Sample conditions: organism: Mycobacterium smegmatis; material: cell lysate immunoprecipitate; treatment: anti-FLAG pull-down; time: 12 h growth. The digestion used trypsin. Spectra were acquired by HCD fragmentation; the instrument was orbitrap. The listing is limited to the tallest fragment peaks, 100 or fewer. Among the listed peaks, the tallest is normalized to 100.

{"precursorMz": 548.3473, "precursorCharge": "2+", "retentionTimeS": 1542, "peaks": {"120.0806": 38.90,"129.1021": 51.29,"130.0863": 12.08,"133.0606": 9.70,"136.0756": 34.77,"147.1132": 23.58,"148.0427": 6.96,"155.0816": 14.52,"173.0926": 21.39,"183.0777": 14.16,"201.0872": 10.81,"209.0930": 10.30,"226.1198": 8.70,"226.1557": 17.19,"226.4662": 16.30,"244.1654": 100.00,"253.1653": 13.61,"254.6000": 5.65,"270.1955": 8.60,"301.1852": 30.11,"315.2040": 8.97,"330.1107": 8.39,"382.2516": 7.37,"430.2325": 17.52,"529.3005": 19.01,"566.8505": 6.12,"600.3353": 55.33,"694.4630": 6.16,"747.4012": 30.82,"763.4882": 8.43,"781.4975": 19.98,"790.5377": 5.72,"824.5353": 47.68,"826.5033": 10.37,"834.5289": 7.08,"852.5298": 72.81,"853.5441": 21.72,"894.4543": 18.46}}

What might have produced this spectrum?
LRPLTLSAPK (prob. 0.99)

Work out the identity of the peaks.
147.1132 (y1); 244.1654 (y2); 315.2040 (y3); 826.5033 (y8); 270.1955 (b2); 694.4630 (b6); 781.4975 (b7); 852.5298 (b8); 129.1021 (y1-H2O); 130.0863 (y1-NH3); 226.1557 (y2-H2O); 253.1653 (b2-NH3); 763.4882 (b7-H2O); 382.2516 (b7-H2O++); 834.5289 (b8-H2O); 824.5353 (a8)

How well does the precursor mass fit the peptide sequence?
The calculated m/z comes out at 548.3479, for an error of -1.0 ppm.

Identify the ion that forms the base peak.
m/z 244.1654, ion y2, the last 2 residues (PK), charge 1+.

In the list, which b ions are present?
b2, b6, b7 and b8.

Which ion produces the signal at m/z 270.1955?
The identity of the m/z 270.1955 peak is b2: the first 2 residues (LR), charge 1+.